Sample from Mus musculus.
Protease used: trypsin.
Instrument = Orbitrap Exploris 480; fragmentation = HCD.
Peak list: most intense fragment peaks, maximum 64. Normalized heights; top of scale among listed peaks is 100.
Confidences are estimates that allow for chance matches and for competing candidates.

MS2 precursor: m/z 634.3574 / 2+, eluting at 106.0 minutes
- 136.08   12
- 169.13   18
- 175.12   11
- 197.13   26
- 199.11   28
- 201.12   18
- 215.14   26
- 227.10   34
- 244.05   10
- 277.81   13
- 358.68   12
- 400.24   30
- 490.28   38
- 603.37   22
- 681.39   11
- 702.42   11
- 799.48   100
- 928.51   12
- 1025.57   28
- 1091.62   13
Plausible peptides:
* ELPEPVIPFAR (secure, 99%)
Modified residues: none
Monoisotopic mass: 1266.6972 Da
Cleavages seen: 7 of 10
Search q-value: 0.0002
Source protein: Rho GTPase-activating protein 22 (Arhgap22, Q8BL80)
Residues: 243-253
Neutral mass: 1266.700 Da
Annotation:
- 136.08   12 "?"
- 169.13   18 "internal PV-CO"
- 175.12   11 "y1"
- 197.13   26 "internal PV"
- 199.11   28 "internal PE-CO"
- 201.12   18 "?"
- 215.14   26 "a2"
- 227.10   34 "internal PE"
- 244.05   10 "?"
- 277.81   13 "?"
- 358.68   12 "?"
- 400.24   30 "y7^2"
- 490.28   38 "y4"
- 603.37   22 "y5"
- 681.39   11 "?"
- 702.42   11 "y6"
- 799.48   100 "y7"
- 928.51   12 "y8"
- 1025.57   28 "y9"
- 1091.62   13 "?"